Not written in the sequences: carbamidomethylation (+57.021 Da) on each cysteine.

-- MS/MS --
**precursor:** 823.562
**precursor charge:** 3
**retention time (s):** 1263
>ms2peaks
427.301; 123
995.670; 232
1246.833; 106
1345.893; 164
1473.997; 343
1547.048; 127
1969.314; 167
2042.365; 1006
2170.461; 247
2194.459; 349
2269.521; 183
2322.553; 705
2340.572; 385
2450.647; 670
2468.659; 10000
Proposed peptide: KAVKPKAAKPKVVKPKKAAPKKK, firm, 99%
Calculated monoisotopic mass: 2467.6570 Da; Share of listed intensity explained: 95%; Bonds covered: 11 of 22; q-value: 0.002; Neutral mass: 2467.664 Da; Stretches of unproven order: P5-K9, P10-V12, P15-A19, P20-K21
Peak assignments:
  427.301 b4
  995.670 y9
  1246.833 b12
  1345.893 b13
  1473.997 b14
  1547.048 y14
  1969.314 b19
  2042.365 y19
  2170.461 y20
  2194.459 b21
  2269.521 y21
  2322.553 b22
  2340.572 y22
  2468.659 prec

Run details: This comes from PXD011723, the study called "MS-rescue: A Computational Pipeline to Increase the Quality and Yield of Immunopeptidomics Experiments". Organism: Homo sapiens. Conditions of this sample: strain: Jurkat; material: cells; health: T-cell acute lymphoblastic leukemia; treatment: lysis with sodium deoxycholate; dose: 0.25% (w/v); extract: HLA class I immunoprecipitation (W6/32); fraction: pooled odd fractions. Keep in mind that nobody digested this sample with a protease before measuring it. MS used: Orbitrap Fusion Lumos.